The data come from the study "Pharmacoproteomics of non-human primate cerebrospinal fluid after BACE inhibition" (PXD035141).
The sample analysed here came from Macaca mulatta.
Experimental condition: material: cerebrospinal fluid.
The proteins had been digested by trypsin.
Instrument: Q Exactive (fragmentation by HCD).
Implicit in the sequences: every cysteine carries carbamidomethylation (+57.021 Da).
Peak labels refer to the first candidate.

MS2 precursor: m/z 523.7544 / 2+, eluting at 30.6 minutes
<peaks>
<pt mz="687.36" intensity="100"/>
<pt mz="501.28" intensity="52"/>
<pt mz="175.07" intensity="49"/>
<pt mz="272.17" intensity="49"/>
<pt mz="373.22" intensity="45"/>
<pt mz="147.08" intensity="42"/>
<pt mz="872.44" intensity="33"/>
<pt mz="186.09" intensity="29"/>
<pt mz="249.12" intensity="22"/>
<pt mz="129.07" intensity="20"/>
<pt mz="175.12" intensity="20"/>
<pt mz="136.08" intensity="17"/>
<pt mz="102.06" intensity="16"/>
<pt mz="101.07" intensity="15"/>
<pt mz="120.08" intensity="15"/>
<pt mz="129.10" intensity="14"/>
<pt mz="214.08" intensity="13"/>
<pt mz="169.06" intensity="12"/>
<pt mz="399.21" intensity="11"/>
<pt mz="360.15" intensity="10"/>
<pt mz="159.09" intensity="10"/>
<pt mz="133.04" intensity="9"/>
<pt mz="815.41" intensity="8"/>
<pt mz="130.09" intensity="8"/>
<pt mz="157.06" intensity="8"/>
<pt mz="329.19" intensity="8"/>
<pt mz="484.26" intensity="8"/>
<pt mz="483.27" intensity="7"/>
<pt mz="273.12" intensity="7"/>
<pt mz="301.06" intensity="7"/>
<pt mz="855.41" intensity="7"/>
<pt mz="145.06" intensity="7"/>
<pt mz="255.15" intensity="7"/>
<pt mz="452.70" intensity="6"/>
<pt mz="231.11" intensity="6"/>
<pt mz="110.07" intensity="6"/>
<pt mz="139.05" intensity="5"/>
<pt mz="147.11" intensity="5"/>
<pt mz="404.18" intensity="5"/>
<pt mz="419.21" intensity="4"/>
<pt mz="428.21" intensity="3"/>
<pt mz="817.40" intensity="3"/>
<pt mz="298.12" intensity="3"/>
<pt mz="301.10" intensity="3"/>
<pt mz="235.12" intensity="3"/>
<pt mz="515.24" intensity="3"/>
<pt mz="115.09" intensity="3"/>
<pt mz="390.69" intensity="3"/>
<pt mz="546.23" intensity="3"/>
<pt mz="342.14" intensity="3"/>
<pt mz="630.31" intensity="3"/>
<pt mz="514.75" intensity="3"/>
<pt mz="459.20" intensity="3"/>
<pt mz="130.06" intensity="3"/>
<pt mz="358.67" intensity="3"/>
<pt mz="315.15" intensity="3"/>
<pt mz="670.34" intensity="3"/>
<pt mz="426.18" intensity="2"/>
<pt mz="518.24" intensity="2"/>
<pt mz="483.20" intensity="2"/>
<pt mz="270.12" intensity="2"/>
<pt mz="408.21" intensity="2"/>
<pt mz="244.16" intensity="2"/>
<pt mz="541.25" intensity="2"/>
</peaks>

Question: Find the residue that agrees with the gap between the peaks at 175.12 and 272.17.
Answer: Delta = 97.05; match: proline (P) (residue mass 97.05).

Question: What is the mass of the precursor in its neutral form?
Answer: The calculation (m/z − 1.00728) × 2 returns 1045.494 Da.

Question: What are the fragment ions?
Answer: 175.12 (y1+ +R); 272.17 (y2+ +P); 373.22 (y3+ +T); 501.28 (y4+ +Q); 687.36 (y5+ +W); 815.41 (y6+ +Q); 872.44 (y7+ +G); 175.07 (b2+ +SS); 360.15 (b4+ +GQ); 546.23 (b5+ +W); 255.15 (y2-NH3+); 483.27 (y4-H2O+); 484.26 (y4-NH3+); 670.34 (y5-NH3+); 399.21 (y6-H2O++); 855.41 (y7-NH3+); 428.21 (y7-NH3++); 157.06 (b2-H2O+); 214.08 (b3-H2O+); 342.14 (b4-H2O+); 147.08 (a2+); 518.24 (a5+); 514.75 (precursor-H2O++); 515.24 (precursor-NH3++); 145.06 (internal-SG); 186.09 (internal-GQ); 273.12 (internal-SGQ); 315.15 (internal-QW); 459.20 (internal-SGQW); 101.07 (imm. Q); 159.09 (imm. W)

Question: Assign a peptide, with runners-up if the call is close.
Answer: SSGQWQTPR (0.99)

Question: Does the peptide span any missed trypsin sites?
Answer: The peptide contains none.

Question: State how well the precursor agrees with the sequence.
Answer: Calculation gives m/z 523.7543, hence an error of +0.1 ppm.

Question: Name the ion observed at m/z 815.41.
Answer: m/z 815.41, ion y6+, the last 6 residues (QWQTPR), charge 1+.

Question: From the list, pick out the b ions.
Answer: b2, b4 and b5.